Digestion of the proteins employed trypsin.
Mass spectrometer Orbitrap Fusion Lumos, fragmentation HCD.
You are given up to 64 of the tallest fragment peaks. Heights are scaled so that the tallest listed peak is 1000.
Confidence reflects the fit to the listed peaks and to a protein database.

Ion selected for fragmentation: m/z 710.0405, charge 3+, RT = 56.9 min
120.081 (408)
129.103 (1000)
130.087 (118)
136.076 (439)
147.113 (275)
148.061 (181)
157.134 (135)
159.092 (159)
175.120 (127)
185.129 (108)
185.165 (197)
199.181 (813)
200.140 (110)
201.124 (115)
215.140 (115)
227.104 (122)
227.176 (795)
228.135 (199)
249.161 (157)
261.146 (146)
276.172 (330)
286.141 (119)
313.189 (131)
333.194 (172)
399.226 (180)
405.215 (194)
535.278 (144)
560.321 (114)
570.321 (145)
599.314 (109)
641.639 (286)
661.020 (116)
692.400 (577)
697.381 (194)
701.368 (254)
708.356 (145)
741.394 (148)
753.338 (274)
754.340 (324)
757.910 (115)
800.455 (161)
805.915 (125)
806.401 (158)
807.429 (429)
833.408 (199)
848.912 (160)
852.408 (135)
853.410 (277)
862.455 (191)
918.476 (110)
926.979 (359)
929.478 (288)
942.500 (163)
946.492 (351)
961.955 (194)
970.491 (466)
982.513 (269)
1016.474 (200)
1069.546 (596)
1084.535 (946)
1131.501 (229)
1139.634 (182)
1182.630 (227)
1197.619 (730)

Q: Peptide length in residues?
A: The peptide has 18 residues.

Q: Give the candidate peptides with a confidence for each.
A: FKELEGEIISGEVHQVWK (firm, 99%)

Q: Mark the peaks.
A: y1 at 147.113, y2 at 333.194, y4 at 560.321, y5 at 697.381, y8 at 982.513, y9 at 1069.546, y9²⁺ at 535.278, y10 at 1182.630, y13²⁺ at 741.394, y14²⁺ at 805.915, y15²⁺ at 862.455, y16²⁺ at 926.979, y17³⁺ at 661.020, b2 at 276.172, b3 at 405.215, b7 at 833.408, b8 at 946.492, y1-H2O at 129.103, y1-NH3 at 130.087, GEV internal at 286.141, immonium F at 120.081, immonium W at 159.092